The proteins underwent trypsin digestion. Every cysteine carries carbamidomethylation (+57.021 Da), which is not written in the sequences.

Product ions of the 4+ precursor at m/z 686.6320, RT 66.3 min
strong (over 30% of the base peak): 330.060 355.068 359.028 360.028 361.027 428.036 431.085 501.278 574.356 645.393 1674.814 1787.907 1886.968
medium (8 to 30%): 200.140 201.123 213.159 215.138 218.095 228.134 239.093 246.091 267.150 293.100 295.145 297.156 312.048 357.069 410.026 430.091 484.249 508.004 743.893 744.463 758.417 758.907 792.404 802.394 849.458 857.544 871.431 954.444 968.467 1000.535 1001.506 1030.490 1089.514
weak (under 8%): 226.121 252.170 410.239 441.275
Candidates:
#1 KGQTVTLESGDRELCLVLVAGLASVK, weak, 60%
Observed mass: 2742.499 Da
Identified fragments: 228.134 is int(VAG) | 297.156 is b3-NH3 | 574.356 is y6 | 645.393 is y7 | 744.463 is y8 | 857.544 is y9 | 1000.535 is b18^2 | 1674.814 is b15 | 1787.907 is b16 | 1886.968 is b17